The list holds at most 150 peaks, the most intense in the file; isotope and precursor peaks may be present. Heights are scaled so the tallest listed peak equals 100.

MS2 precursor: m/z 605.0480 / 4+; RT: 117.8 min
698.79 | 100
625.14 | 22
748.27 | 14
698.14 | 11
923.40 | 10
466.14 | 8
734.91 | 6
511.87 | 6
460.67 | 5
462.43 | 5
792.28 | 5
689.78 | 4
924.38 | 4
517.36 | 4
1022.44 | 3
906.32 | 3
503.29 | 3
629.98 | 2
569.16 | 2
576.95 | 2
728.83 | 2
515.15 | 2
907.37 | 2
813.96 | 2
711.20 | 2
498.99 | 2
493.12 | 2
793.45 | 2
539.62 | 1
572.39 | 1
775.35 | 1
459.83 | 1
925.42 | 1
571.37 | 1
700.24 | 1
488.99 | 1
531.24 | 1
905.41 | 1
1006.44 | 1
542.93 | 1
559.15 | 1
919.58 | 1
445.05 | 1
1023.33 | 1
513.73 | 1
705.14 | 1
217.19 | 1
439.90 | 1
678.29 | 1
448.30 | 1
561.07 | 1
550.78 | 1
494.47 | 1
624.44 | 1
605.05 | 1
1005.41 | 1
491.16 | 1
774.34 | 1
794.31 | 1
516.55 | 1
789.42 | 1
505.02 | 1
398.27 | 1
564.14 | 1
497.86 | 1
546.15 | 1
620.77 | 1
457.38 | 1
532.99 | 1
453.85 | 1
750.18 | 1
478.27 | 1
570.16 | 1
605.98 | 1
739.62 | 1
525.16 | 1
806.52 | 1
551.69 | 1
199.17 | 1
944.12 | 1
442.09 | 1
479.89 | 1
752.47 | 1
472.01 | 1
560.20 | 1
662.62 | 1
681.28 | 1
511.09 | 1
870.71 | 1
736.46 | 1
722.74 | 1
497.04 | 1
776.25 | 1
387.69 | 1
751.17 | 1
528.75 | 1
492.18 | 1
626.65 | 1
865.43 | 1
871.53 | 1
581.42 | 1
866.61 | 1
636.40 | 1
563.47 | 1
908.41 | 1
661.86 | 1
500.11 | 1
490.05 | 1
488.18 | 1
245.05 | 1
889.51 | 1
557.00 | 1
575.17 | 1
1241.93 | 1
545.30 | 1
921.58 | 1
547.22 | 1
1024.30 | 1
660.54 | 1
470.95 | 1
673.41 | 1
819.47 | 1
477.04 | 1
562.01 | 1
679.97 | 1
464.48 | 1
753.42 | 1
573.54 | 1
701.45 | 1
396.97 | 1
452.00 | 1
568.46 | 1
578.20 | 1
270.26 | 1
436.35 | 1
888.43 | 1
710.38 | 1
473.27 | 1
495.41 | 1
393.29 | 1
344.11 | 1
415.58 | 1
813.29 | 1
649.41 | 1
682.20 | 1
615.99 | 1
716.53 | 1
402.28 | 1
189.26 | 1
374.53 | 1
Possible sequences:
1. DTANEFNMVFSEIPLRLFHH - 90%
Modified residues: none; Monoisotopic mass: 2416.1634 Da; Precursor error: -0.2 ppm; Matched intensity: 62%; Backbone bonds with an ion: 5 of 19; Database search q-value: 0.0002; Species: Schizosaccharomyces pombe; Measured neutral mass: 2416.163 Da
Marked peaks:
| m/z | ion |
|---|---|
| 698.79 | y(11)²⁺ |
| 625.14 | y(10)²⁺ |
| 748.27 | y(12)²⁺ |
| 923.40 | b(8) |
| 466.14 | y(11)³⁺ |
| 511.87 | b(9)²⁺ |
| 462.43 | b(8)²⁺ |
| 792.28 | b(7) |
| 924.38 | b(8) isotope |
| 1022.44 | b(9) |
| 906.32 | b(8)-NH3 |
| 503.29 | a(5) |
| 629.98 | y(15)³⁺ |
| 907.37 | b(8)-NH3 isotope |
| 793.45 | b(7) isotope |
| 1023.33 | b(9) isotope |

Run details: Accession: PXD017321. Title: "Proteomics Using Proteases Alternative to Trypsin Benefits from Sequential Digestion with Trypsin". Biological source: Schizosaccharomyces pombe OY26. Conditions of this sample: strain: oy26; material: whole cell lysate; extract: in-gel digest with AspN. Digested with Asp-N. MS/MS on LTQ Orbitrap Elite, fragmentation by CID. Expect fragment mass errors of up to 0.5 m/z.